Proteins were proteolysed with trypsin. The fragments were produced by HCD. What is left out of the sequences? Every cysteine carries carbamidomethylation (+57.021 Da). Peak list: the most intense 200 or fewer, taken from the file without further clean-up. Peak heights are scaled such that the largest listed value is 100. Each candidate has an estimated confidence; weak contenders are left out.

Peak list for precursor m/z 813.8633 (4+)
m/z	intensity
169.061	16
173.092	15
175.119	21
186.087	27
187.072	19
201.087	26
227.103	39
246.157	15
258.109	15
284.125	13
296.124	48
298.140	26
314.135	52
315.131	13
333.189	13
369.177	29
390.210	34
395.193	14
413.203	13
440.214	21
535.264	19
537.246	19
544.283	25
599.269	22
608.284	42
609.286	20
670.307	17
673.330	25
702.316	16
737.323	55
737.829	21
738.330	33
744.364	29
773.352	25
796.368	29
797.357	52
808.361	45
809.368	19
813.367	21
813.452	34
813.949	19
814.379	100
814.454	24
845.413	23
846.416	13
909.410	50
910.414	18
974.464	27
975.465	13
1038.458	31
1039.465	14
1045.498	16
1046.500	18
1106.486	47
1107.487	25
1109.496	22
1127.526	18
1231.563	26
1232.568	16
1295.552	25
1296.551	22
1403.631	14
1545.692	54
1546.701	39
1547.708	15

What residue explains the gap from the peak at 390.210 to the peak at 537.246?
The difference is 147.036, which corresponds to methionine (M) with oxidation, residue mass 147.035.

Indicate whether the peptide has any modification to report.
Yes. Present: oxidation on M28.

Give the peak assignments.
175.119 -> y1 +R, 246.157 -> y2 +A, 333.189 -> y3 +S, 390.210 -> y4 +G, 537.246 -> y5 +M[Oxidation], 608.284 -> y6 +A, 737.323 -> y7 +E, 808.361 -> y8 +A, 909.410 -> y9 +T, 1038.458 -> y10 +E, 1109.496 -> y11 +A, 1295.552 -> y13 +GE, 186.087 -> b2 +GQ, 315.131 -> b3 +E, 1106.486 -> b10, 1403.631 -> b13 +PAE, 702.316 -> b13++, 1545.692 -> b15 +AA, 773.352 -> b15++, 544.283 -> y6-CH4SO, 673.330 -> y7-CH4SO, 744.364 -> y8-CH4SO, 845.413 -> y9-CH4SO, 1045.498 -> y11-CH4SO, 1231.563 -> y13-CH4SO, 1546.701 -> y16-CH4SO, 169.061 -> b2-NH3, 173.092 -> int. TA, 187.072 -> int. GE, 201.087 -> int. AE, 227.103 -> int. PE, 258.109 -> int. QE, 296.124 -> int. PES-H2O, 298.140 -> int. PAE, 314.135 -> int. PES, 369.177 -> int. APAE, 413.203 -> int. PESV, 440.214 -> int. PAEAA, 535.264 -> int. PTHQA, 599.269 -> int. PESVGE, 609.286 -> y6 M+1, 738.330 -> y7 M+1, 809.368 -> y8 M+1, 846.416 -> y9-CH4SO M+1, 910.414 -> y9 M+1, 1039.465 -> y10 M+1, 1046.500 -> y11-CH4SO M+1, 1107.487 -> b10 M+1, 1232.568 -> y13-CH4SO M+1, 1296.551 -> y13 M+1, 1547.708 -> y16-CH4SO M+1

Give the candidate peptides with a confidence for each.
- GQEEQPTHQAPAEAAPESVGEAETAEAM[Oxidation]GSAR (high)

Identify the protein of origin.
Apolipoprotein B receptor (APOBR, Q0VD83), residues 945 to 976.

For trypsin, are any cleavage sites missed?
No, none.